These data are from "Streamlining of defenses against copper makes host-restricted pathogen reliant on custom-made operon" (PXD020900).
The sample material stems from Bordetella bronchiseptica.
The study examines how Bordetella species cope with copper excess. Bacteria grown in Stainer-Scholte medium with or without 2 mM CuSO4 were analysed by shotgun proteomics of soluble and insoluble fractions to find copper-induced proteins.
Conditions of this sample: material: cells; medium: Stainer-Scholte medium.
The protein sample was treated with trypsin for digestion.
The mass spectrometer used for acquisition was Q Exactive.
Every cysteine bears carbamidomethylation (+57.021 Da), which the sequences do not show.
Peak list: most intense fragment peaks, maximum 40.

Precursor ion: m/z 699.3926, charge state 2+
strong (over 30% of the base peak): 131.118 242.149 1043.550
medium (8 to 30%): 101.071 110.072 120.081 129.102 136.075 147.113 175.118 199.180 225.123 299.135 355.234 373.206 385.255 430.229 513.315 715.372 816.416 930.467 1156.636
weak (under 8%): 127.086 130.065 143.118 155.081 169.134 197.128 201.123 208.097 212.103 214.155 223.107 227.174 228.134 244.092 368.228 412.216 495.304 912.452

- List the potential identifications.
  LQIINTSDQPLR
Conf.: 99%

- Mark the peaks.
  175.118: y1
385.255: y3
513.315: y4
715.372: y6
816.416: y7
930.467: y8
1043.550: y9
1156.636: y10
242.149: b2
355.234: b3
368.228: y3-NH3
495.304: y4-H2O
912.452: y8-H2O
225.123: b2-NH3
214.155: a2
199.180: int II-CO
227.174: int II
228.134: int IN
244.092: int DQ
101.071: imm Q

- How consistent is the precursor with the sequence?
  The deviation from the calculated m/z of 699.3910 is +2.3 ppm.

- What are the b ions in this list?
  b2 and b3.

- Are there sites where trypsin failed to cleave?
  The peptide contains none.